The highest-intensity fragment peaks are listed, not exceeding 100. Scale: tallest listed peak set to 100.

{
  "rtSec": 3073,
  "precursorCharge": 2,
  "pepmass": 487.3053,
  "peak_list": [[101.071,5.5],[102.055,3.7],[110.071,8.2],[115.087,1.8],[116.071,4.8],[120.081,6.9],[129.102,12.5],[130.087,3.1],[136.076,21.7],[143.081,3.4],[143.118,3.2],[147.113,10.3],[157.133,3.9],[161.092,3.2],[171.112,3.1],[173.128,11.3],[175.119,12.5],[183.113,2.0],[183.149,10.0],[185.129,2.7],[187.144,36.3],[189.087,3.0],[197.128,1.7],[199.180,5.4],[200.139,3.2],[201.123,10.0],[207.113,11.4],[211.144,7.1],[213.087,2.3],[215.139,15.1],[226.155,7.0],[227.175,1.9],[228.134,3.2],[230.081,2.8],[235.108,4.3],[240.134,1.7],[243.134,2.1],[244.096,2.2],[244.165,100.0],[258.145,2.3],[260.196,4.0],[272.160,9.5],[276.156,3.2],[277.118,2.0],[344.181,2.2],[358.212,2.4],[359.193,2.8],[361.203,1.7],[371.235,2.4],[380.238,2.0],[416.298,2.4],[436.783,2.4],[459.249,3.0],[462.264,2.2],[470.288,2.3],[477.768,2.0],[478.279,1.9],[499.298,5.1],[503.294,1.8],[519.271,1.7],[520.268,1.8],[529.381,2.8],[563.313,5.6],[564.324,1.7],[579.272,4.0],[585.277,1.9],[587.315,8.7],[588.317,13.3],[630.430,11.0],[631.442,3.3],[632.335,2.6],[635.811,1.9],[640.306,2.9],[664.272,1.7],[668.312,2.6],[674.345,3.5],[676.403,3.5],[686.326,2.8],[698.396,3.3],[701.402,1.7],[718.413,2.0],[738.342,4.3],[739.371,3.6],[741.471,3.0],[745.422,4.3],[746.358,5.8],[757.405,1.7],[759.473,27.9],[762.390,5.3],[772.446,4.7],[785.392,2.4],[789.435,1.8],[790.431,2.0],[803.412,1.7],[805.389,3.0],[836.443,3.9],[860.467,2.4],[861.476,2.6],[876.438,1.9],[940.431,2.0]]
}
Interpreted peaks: 147.11 is y1, 416.30 is y3, 529.38 is y4, 630.43 is y5, 759.47 is y6, 380.24 is y6 2+, 436.78 is y7 2+, 215.14 is b2, 344.18 is b3, 129.10 is y1-H2O, 130.09 is y1-NH3, 371.24 is y6-H2O 2+, 197.13 is b2-H2O, 187.14 is a2, 102.06 is imm. E
Candidate: TLETILRK
Confidence in the match: 0.99
Other candidates: -
Modifications: none; Theoretical neutral mass: 972.5968 Da; Mass error: -0.8 ppm; Intensity explained: 23%; Backbone bonds with an ion: 6 of 7; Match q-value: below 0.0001; Stretches of unproven order: L6-R7
Likely also present: RADNAGTVLTTVSR, 3+, precursor 487.60. Ions: 175.12 is y1, 462.26 is y4, 563.31 is y5, 585.28 is b6, 676.40 is y6, 686.33 is b7, 785.39 is b8

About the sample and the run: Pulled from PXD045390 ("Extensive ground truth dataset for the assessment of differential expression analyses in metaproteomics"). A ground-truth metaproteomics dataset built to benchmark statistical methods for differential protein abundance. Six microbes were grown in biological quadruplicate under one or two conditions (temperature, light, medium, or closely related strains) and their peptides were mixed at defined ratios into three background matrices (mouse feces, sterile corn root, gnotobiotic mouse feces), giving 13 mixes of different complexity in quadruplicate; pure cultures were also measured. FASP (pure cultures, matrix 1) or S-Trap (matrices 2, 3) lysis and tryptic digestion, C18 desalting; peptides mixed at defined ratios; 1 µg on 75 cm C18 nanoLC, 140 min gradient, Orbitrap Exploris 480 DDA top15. Digestion was done with trypsin. MS2 spectra: HCD, acquired on Orbitrap Exploris 480.